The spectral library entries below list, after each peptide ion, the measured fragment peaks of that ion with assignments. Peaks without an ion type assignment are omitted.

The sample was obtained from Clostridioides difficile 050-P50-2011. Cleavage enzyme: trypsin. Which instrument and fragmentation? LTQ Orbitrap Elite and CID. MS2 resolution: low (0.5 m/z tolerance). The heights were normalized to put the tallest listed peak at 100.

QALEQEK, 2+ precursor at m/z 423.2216
147.09(7%) = y1
276.17(5%) = y2
414.08(100%) = parent-H2O^2
533.43(25%) = y4
646.43(10%) = y5
681.46(7%) = b6-H2O
717.49(5%) = y6
Estimated probability: 90%
Runners-up: QIQEAEK, 5%

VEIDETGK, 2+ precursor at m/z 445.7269
201.10(20%) = a2
229.12(33%) = b2
305.27(2%) = y3
342.15(7%) = b3
436.56(10%) = parent-H2O^2
549.31(15%) = y5
550.34(3%) = y5 M+1
662.40(100%) = y6
663.38(26%) = y6 M+1
791.42(7%) = y7
792.50(4%) = y7 M+1
Estimated probability: 99%

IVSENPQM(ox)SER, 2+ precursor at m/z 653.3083
213.20(13%) = b2
538.26(22%) = y4
543.21(31%) = b5
547.38(62%) = y9^2
640.46(17%) = b6
644.44(100%) = parent-H2O^2
666.34(24%) = y5
763.39(99%) = y6
764.34(19%) = y6 M+1
877.42(45%) = y7
878.37(21%) = y7 M+1
1093.47(27%) = y9
1094.45(20%) = y9 M+1
Estimated probability: 99%

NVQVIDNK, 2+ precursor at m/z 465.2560
186.07(25%) = a2
214.03(23%) = b2
261.12(8%) = y2
342.14(15%) = b3
349.82(3%) = y6-H2O^2
376.23(13%) = y3
377.27(2%) = y3 M+1
408.38(9%) = y7^2
441.21(24%) = b4
442.32(4%) = b4 M+1
456.01(17%) = parent-H2O^2
489.28(19%) = y4
490.33(4%) = y4 M+1
537.32(3%) = b5-NH3
554.32(13%) = b5
555.43(3%) = b5 M+1
588.43(27%) = y5
589.34(5%) = y5 M+1
669.40(8%) = b6
699.38(11%) = y6-NH3
700.54(3%) = y6-NH3 M+1
716.43(100%) = y6
717.40(28%) = y6 M+1
Estimated probability: 99%

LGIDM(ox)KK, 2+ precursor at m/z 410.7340
325.82(33%) = y5^2
354.08(48%) = y6^2
381.22(19%) = b4-H2O
401.42(100%) = parent-H2O^2
422.28(14%) = y3
537.41(28%) = y4
650.42(16%) = y5
707.38(28%) = y6
Estimated probability: 98%

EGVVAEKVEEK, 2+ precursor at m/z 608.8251
276.16(4%) = y2
286.13(3%) = b3
438.32(4%) = b5-H2O
466.33(10%) = y8^2
486.33(3%) = y4-H2O
504.30(4%) = y4
515.98(3%) = y9^2
536.18(12%) = b10^2 or y10-NH3^2
599.88(100%) = parent-H2O^2
632.41(4%) = y5
761.51(6%) = y6
762.48(3%) = y6 M+1
832.49(22%) = y7
833.54(7%) = y7 M+1
923.60(4%) = b9-H2O
931.65(9%) = y8
932.55(5%) = y8 M+1
941.60(8%) = b9
942.59(4%) = b9 M+1
Estimated probability: 99%